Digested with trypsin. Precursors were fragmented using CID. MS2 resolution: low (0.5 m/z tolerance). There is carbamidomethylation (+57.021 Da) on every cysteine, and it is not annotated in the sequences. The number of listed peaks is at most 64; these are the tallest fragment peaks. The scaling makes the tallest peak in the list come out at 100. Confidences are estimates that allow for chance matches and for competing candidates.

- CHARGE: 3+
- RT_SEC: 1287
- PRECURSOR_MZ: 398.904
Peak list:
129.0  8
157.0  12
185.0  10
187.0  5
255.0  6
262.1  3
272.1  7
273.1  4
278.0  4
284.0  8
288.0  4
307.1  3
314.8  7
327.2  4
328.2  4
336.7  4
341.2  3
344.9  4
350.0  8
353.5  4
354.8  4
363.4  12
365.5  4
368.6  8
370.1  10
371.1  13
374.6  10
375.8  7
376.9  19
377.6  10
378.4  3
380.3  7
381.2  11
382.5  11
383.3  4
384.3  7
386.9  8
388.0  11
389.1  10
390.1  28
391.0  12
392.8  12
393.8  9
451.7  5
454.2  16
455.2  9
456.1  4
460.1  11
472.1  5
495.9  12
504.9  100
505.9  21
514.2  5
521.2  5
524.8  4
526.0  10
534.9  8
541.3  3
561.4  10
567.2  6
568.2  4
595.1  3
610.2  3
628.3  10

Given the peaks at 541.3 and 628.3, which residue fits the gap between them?
With a residue mass of 87.0, serine (S) matches the gap of 87.0.

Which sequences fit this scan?
RLLALSQEHK
ID confidence: secure, 98%

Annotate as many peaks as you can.
- 541.3: y4
- 628.3: y5
- 371.1: y6²⁺
- 454.2: b4

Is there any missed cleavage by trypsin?
1; cleavage was missed after R1.

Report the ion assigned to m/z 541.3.
It is y4 at m/z 541.3: the last 4 residues (QEHK), charge 1+.

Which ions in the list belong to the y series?
y4, y5 and y6.

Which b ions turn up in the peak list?
b4.